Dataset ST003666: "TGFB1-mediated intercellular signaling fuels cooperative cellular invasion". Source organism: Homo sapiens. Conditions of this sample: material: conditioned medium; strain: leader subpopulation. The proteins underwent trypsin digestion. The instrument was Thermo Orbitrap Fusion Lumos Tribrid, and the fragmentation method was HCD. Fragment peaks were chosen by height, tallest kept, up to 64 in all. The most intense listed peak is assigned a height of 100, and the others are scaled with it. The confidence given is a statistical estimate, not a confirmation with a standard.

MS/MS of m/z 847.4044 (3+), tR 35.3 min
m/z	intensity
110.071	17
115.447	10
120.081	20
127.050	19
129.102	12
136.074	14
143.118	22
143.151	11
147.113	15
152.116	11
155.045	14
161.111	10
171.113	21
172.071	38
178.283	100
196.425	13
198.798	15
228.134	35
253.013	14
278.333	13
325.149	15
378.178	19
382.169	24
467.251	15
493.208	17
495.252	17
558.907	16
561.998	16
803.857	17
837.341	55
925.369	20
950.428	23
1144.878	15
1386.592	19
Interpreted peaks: 110.07 imm. H, 129.10 y1-H2O, 147.11 y1, 155.05 b2-NH3, 172.07 b2, 228.13 int(LGG), 325.15 b4-NH3, 378.18 y3, 382.17 b5-NH3, 493.21 y4, 495.25 b6-NH3, 837.34 y7, 950.43 y8
Matches:
#1 GNLGGIAVDDISINNHISQEDC[Carbamidomethyl]AK | 90%
Modified residues: carbamidomethylation on C22
Error: -2.3 ppm
Intensity explained: 42%
From protein: Neuropilin-1 (NRP1, O14786)
Residues: 788-811
Taxon: Homo sapiens